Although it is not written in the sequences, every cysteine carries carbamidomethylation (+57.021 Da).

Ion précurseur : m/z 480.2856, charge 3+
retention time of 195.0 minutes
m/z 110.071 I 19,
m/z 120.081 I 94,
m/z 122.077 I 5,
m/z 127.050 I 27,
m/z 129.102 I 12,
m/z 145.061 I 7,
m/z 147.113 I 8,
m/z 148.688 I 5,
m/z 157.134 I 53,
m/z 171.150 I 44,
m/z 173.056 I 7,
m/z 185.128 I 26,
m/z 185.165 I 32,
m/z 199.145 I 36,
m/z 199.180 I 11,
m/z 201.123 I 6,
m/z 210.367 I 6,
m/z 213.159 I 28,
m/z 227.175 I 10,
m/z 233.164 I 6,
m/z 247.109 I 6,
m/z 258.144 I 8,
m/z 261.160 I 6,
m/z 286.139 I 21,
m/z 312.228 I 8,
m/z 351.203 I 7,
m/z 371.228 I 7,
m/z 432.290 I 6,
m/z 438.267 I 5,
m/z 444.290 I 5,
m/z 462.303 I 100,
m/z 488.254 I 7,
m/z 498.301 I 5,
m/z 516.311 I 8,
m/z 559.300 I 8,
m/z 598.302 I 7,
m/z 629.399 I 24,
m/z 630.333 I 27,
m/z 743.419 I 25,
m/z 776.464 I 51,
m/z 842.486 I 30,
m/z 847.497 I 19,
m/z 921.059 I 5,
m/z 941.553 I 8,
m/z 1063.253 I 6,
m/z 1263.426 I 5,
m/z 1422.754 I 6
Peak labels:
147.113 → y1 +K
351.203 → y3 +FG
488.254 → y4 +H
559.300 → y5 +A
630.333 → y6 +A
743.419 → y7 +L
842.486 → y8 +V
941.553 → y9 +V
173.056 → b2 +GD
286.139 → b3 +I
129.102 → y1-H2O
145.061 → a2
258.144 → a3
312.228 → int(LVV)
110.071 → Imm-H
120.081 → Imm-F
Putative IDs:
* GDILVVVLAAHFGK 99%
Modifications: none; Error: +0.4 ppm; Explained intensity: 35%; Cleavage: one end was not made by the enzyme; Residues whose order the peaks leave open: G1-D2, L4-V5, F12-G13

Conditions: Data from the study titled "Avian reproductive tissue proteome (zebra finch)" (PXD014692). Sample source (organism): Taeniopygia guttata. Gonads dounced in RIPA buffer, 150 µg protein run on NuPAGE gel, 4 molecular-weight fractions per sample, in-gel trypsin digestion, StageTip desalting; EASY-nLC 1200 C18 215-min gradient, Q Exactive HF Top20 DDA, MaxQuant LFQ. The sample: run type: fraction series; extract: RIPA buffer protein extract, SDS-PAGE in-gel tryptic digest. The proteins had been digested by trypsin. The experiment used HCD for fragmentation.